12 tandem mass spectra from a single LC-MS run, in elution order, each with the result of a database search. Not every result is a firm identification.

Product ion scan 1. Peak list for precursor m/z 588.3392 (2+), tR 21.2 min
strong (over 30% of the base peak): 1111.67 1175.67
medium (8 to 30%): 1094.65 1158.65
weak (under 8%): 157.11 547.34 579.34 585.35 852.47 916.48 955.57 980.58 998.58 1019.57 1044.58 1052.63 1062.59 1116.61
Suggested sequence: RPYPVM[+15.9949]RKI
Est. probability: 90%
Error: -0.5 ppm; Cleavages seen: 3 of 8
What each peak is:
- 579.34: p-18^2+
- 916.48: b_7
- 955.57: y_8-64
- 980.58: b_8-64
- 1019.57: y_8
- 1044.58: b_8
- 1175.67: p

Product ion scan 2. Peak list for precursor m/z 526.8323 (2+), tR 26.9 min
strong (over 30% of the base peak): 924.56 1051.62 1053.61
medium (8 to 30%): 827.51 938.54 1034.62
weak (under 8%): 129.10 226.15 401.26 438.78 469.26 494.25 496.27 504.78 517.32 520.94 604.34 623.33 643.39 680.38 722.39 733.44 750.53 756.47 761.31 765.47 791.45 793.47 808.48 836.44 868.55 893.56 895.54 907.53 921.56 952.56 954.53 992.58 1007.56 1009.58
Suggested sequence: KPAIRNQII
Est. probability: 99%
Error: -0.2 ppm; Cleavages seen: 6 of 8
What each peak is:
- 226.15: b_2
- 643.39: y_5
- 680.38: int(PAIRNQ)
- 756.47: y_6
- 791.45: b_7-17
- 808.48: b_7
- 827.51: y_7
- 893.56: a_8
- 907.53: y_8-17
- 921.56: b_8
- 924.56: y_8

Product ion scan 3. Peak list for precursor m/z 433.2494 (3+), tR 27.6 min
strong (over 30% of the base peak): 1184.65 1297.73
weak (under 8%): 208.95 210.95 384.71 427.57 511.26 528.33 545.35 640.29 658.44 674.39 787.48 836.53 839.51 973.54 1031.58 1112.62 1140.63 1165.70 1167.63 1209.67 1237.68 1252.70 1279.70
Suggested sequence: APRADEITRRL
Est. probability: 90%
Error: +0.1 ppm; Cleavages seen: 4 of 10
What each peak is:
- 427.57: p-17^3+
- 511.26: b_5
- 528.33: y_4-17
- 545.35: y_4
- 640.29: b_6
- 658.44: y_5
- 787.48: y_6
- 973.54: y_8
- 1112.62: y_9-17
- 1209.67: y_10-17
- 1297.73: p

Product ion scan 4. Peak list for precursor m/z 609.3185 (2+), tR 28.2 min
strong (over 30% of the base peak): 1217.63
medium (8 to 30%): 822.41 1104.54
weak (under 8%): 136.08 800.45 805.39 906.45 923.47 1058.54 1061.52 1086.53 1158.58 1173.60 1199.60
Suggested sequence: RPREAPDTYL
Est. probability: 90%
Error: +2.0 ppm; Cleavages seen: 4 of 9
What each peak is:
- 136.08: Y immonium
- 805.39: b_7-17
- 822.41: b_7
- 906.45: b_8-17
- 923.47: b_8
- 1058.54: a_9
- 1061.52: y_9
- 1086.53: b_9
- 1217.63: p

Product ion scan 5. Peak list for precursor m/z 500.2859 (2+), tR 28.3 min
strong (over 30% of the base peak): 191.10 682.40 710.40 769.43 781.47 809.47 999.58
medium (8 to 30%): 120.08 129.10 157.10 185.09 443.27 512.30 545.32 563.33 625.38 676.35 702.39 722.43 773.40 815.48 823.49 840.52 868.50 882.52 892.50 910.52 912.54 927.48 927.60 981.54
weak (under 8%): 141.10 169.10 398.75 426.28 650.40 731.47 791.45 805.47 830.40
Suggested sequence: SPLKHFVTA
Est. probability: 99%
Error: +2.3 ppm; Cleavages seen: 7 of 8
What each peak is:
- 120.08: F immonium
- 157.10: a_2
- 185.09: b_2
- 191.10: y_2
- 426.28: b_4
- 512.30: int(KHFV)
- 545.32: b_5-18
- 563.33: b_5
- 682.40: a_6
- 702.39: y_6
- 710.40: b_6
- 722.43: int(PLKHFV)
- 781.47: a_7
- 791.45: b_7-18
- 809.47: b_7
- 815.48: y_7
- 892.50: b_8-18
- 910.52: b_8

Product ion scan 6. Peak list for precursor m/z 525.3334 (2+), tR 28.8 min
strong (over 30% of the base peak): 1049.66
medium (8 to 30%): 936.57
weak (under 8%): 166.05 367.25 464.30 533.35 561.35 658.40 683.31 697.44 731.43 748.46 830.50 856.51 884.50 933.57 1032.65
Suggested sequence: VPRPAARVAL
Est. probability: 60%
What each peak is:
- 697.44: y_7
- 731.43: b_7-17
- 748.46: b_7
- 830.50: b_8-17
- 933.57: y_9-17
- 1049.66: p
Apparently also in the isolation window: LPRPPPPEM[+15.9949] (2+), giving y_1 166.05, b_3 367.25, b_4 464.30, b_5 561.35, b_6 658.40, y_6 683.31, b_8 884.50

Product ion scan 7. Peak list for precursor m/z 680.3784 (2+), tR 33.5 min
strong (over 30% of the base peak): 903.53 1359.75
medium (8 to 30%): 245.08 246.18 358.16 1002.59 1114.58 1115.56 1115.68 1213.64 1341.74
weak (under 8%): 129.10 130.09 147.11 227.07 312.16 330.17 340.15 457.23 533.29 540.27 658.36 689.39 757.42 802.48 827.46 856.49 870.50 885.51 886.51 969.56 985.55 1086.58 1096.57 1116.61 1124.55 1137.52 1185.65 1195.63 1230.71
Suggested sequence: EDIVTLRTGEVK
Est. probability: 99%
Error: +1.3 ppm; Cleavages seen: 9 of 11
What each peak is:
- 129.10: y_1-18
- 130.09: y_1-17
- 147.11: y_1
- 227.07: b_2-18
- 245.08: b_2
- 246.18: y_2
- 330.17: a_3
- 340.15: b_3-18
- 358.16: b_3
- 457.23: b_4
- 533.29: y_5
- 540.27: b_5-18
- 689.39: y_6
- 802.48: y_7
- 827.46: b_7
- 885.51: y_8-18
- 886.51: y_8-17
- 903.53: y_8
- 1002.59: y_9
- 1086.58: a_10
- 1096.57: b_10-18
- 1114.58: b_10
- 1115.68: y_10
- 1185.65: a_11
- 1195.63: b_11-18
- 1213.64: b_11
- 1230.71: y_11
- 1359.75: p

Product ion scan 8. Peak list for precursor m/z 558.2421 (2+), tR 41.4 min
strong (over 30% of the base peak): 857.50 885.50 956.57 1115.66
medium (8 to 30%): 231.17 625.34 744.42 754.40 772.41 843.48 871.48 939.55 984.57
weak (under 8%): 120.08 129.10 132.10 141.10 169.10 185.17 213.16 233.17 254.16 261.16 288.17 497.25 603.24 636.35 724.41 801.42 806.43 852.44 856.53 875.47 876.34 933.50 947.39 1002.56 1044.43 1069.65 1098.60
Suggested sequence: APASWWNHM[+15.9949]
Est. probability: 80%
Alternative assignments: APASWW[+15.9949]NHM - 10%
What each peak is (first sequence):
- 141.10: a_2
- 169.10: b_2
- 603.24: y_4
- 876.34: y_6
- 947.39: y_7
- 1044.43: y_8
Apparently also in the isolation window: RPQDKFLVL (2+), giving y_1 132.10, y_2 231.17, b_2 254.16, b_4 497.25, b_5 625.34, b_6 772.41, b_7 885.50, b_8 984.57

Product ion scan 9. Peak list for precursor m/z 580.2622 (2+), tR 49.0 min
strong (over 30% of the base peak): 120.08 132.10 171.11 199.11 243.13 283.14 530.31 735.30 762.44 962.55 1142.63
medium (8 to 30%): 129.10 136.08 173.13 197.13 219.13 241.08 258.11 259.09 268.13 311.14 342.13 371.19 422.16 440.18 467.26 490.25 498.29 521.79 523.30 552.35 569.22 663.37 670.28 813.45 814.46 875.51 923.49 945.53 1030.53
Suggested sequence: FYEETTQEL
Est. probability: 99%
Error: +1.5 ppm; Cleavages seen: 5 of 8
What each peak is:
- 120.08: F immonium
- 132.10: y_1
- 136.08: Y immonium
- 243.13: y_2-18
- 283.14: a_2
- 311.14: b_2
- 371.19: y_3-18
- 422.16: int(YEE)
- 440.18: b_3
- 490.25: y_4
- 569.22: b_4
- 670.28: b_5
Apparently also in the isolation window: TPSLVKSTSQL (2+), giving b_2 199.11, b_5 498.29, y_6 663.37, y_7 762.44, y_9 962.55

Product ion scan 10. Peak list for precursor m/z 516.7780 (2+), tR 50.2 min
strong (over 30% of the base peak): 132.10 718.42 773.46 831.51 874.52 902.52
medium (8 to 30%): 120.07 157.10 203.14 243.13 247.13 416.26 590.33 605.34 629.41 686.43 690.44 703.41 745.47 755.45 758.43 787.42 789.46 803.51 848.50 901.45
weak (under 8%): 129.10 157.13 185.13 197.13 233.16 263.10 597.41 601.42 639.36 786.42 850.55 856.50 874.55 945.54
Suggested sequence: NPRIGTFDL
Est. probability: 90%
Error: +1.4 ppm; Cleavages seen: 3 of 8
What each peak is:
- 132.10: y_1
- 247.13: y_2
- 639.36: b_6
- 758.43: a_7
- 786.42: b_7
- 901.45: b_8

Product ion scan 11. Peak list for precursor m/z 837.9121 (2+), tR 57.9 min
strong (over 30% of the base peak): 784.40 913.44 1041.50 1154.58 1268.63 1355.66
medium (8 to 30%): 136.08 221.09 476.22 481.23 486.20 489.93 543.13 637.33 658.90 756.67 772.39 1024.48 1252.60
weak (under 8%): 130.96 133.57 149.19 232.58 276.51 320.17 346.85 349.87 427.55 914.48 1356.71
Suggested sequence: YGVSNLQEFRYGLE
Est. probability: 99%
Error: +2.8 ppm; Cleavages seen: 9 of 13
What each peak is:
- 136.08: Y immonium
- 221.09: b_2
- 481.23: y_4
- 637.33: y_5
- 784.40: y_6
- 913.44: y_7
- 1024.48: y_8-17
- 1041.50: y_8
- 1154.58: y_9
- 1268.63: y_10
- 1355.66: y_11

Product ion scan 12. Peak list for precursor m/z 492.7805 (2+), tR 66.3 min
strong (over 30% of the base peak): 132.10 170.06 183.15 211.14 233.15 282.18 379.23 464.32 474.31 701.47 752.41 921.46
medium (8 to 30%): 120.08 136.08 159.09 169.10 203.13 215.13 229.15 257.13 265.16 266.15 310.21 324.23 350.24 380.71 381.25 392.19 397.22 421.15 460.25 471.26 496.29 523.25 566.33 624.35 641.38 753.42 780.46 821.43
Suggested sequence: WPIVAGQTL
Est. probability: 99%
Error: +2.5 ppm; Cleavages seen: 5 of 8
What each peak is:
- 132.10: y_1
- 159.09: W immonium
- 233.15: y_2
- 257.13: int(AGQ)
- 310.21: int(PIV)
- 381.25: int(PIVA)
- 397.22: b_3
- 471.26: y_5-18
- 496.29: b_4
- 566.33: int(PIVAGQ)
- 624.35: b_6
- 752.41: b_7
- 780.46: y_8-18

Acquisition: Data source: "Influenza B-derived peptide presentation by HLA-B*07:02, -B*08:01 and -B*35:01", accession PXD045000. This sample is of Homo sapiens origin. Sample details: strain: C1R.B*07:02; material: B-lymphoblastoid cells; genotype: transfected with HLA-B*07:02; treatment: uninfected; extract: HLA class I peptides immunopurified with W6/32 antibody; fraction: pool 4. Enzyme field: none; sample not digested. Acquired on Q Exactive.